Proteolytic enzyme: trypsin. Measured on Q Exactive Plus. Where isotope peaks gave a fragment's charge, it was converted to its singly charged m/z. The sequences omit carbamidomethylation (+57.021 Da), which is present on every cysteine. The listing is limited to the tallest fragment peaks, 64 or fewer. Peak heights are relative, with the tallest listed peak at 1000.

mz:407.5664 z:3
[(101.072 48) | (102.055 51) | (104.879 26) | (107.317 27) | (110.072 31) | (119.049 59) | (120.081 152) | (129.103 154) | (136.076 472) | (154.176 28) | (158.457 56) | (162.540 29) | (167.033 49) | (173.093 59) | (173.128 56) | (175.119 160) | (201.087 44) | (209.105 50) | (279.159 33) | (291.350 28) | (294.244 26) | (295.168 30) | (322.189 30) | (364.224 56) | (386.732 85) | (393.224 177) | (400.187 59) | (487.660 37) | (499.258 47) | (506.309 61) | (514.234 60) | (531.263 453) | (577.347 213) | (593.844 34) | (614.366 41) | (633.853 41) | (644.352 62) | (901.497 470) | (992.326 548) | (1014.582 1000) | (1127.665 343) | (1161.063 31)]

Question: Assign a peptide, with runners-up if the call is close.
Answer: HALALAINNQR
Estimated confidence: 99%
Not ruled out: none in contention

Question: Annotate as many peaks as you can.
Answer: {"imm(Q)": 101.072, "imm(H)": 110.072, "y1": 175.119, "b2": 209.105, "b3": 322.189, "b4": 393.224, "y3-17": 400.187, "b5": 506.309, "y4-17": 514.234, "y4": 531.263, "b6": 577.347, "y5": 644.352, "b9-17": 901.497}

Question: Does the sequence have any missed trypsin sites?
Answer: None.

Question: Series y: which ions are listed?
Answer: y1, y4 and y5.